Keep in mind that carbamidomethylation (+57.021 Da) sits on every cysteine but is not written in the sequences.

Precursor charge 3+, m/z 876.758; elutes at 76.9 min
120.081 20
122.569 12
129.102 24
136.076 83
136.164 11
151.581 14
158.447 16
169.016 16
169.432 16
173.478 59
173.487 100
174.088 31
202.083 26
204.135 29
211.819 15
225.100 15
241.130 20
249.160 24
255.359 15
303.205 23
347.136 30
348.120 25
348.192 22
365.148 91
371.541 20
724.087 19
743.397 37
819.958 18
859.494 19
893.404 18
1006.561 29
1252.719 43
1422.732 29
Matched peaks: 120.081 [Imm-F] | 129.102 [y1-18] | 136.076 [Imm-Y] | 174.088 [a2] | 202.083 [b2] | 204.135 [y2] | 225.100 [internal-HS] | 303.205 [y3] | 347.136 [b3-18] | 348.120 [b3-17] | 348.192 [internal-YIA] | 365.148 [b3] | 743.397 [y7-17] | 859.494 [y8] | 1006.561 [y9] | 1422.732 [y14]
First choice: NSYIAYIEDHSGNGTFVNTELVGK
Conf.: 0.90
Lower-ranked matches: nothing close
PTMs: none
Molecular formula: C116H174N30O40
Intensity explained: 55%
Backbone bonds with an ion: 7 of 23
Taxon: Homo sapiens

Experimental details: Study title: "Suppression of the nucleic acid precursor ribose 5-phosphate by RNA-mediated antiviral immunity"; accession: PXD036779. Taxon: Homo sapiens. Experimental condition: strain: HEK293 (PKR suppressed); material: cells; time: 48 h after transfection; extract: GFP-Trap pull-down, tryptic digest. Digestion was done with trypsin. Mass spectrometer used: Orbitrap Fusion.